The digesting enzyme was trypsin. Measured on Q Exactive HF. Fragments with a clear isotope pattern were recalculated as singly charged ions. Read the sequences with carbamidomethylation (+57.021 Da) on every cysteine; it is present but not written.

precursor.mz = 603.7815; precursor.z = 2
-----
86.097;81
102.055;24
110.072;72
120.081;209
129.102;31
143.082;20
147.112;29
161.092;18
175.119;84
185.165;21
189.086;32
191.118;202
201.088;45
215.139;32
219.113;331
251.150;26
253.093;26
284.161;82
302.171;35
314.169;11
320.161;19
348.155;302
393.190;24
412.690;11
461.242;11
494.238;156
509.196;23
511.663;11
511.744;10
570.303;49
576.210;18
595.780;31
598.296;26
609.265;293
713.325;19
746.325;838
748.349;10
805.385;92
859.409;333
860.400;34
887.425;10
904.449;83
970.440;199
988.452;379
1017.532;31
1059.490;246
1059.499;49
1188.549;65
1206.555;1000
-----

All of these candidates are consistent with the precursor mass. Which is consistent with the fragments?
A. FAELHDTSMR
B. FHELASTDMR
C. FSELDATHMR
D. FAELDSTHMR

Best fit: A

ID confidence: 0.99
Peak annotations: 175.119 is y1; 393.190 is y3; 494.238 is y4; 609.265 is y5; 746.325 is y6; 859.409 is y7; 988.452 is y8; 1059.490 is y9; 219.113 is b2; 348.155 is b3; 461.242 is b4; 598.296 is b5; 713.325 is b6; 970.440 is y8-H2O; 191.118 is a2; 320.161 is a3; 570.303 is a5; 1206.555 is precursor; 161.092 is int. TS-CO; 189.086 is int. TS; 201.088 is int. AE; 251.150 is int. LH; 253.093 is int. HD; 314.169 is int. AEL; 86.097 is L/I immonium; 102.055 is E immonium; 110.072 is H immonium; 120.081 is F immonium